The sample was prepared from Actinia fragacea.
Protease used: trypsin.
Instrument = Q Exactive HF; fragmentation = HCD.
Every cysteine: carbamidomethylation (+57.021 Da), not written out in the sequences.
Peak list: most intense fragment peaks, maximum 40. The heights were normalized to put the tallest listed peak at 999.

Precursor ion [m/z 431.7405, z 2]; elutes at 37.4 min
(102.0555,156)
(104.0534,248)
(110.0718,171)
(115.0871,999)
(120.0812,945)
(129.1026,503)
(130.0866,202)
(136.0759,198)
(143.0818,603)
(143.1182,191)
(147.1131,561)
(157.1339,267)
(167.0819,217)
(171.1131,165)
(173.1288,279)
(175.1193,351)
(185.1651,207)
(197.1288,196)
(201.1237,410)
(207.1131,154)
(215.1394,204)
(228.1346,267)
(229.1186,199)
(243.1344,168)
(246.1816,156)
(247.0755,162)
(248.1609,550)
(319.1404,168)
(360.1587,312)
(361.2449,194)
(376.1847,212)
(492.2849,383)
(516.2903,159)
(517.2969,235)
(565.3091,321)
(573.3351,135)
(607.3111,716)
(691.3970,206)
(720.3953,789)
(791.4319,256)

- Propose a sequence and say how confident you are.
  AALDMLTK
P(correct): 99%
Other candidates: none close

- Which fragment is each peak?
  115.0871 a2, 720.3953 y6, 607.3111 y5, 143.0818 b2, 147.1131 y1, 248.1609 y2, 129.1026 y1-H2O, 201.1237 internal LD-CO, 492.2849 y4, 360.1587 internal LDM, 791.4319 y7, 104.0534 Imm-M, 215.1394 internal LT, 130.0866 y1-NH3, 229.1186 internal LD, 197.1288 internal LT-H2O, 361.2449 y3, 247.0755 internal DM

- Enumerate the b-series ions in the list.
  b2.

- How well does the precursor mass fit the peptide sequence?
  Taking 431.7388 as the calculated m/z, the error equals +4.0 ppm.